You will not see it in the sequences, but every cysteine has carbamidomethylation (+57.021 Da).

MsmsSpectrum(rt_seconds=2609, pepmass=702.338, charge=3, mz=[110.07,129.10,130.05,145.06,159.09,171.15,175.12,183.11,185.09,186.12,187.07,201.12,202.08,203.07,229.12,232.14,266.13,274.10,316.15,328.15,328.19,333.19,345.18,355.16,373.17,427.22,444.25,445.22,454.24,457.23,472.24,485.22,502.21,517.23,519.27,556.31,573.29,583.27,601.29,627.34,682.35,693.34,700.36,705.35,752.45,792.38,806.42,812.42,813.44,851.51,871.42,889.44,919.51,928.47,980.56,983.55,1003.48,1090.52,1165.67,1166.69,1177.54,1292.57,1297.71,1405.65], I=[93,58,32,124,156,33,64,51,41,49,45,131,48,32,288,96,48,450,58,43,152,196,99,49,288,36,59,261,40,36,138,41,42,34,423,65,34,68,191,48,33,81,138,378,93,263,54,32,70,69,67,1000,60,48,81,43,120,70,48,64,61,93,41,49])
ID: SGEVVEVLDSSNPSWWTGR
Certainty: very high, 99%
PTMs: none
Calculated monoisotopic mass: 2103.9861 Da
Intensity explained: 82%
Bonds covered: 17 of 18
Species: Homo sapiens
Fragment assignments:
mz,ion
175.12,y1
232.14,y2
333.19,y3
519.27,y4
705.35,y5
792.38,y6
889.44,y7
445.22,y7²⁺
1003.48,y8
1090.52,y9
1177.54,y10
1292.57,y11
1405.65,y12
145.06,b2
274.10,b3
373.17,b4
472.24,b5
601.29,b6
700.36,b7
813.44,b8
928.47,b9
871.42,y7-H2O
355.16,b4-H2O
454.24,b5-H2O
583.27,b6-H2O
682.35,b7-H2O
345.18,a4
444.25,a5
573.29,a6
185.09,internal PS
187.07,internal GE
201.12,internal EV-CO
202.08,internal SN
203.07,internal DS
229.12,internal EV
316.15,internal LDS
328.19,internal EVV
457.23,internal EVVE
485.22,internal NPSW
159.09,immonium W
Apparently also in the isolation window: HQAENLLMGKEVGFFIIR/3 at m/z 701.38, with b2 266.13, b6 693.34, y6 752.45, b7 806.42, y7 851.51, y8 980.56, y10 1165.67

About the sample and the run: The sample comes from Homo sapiens. Fragmentation method: HCD.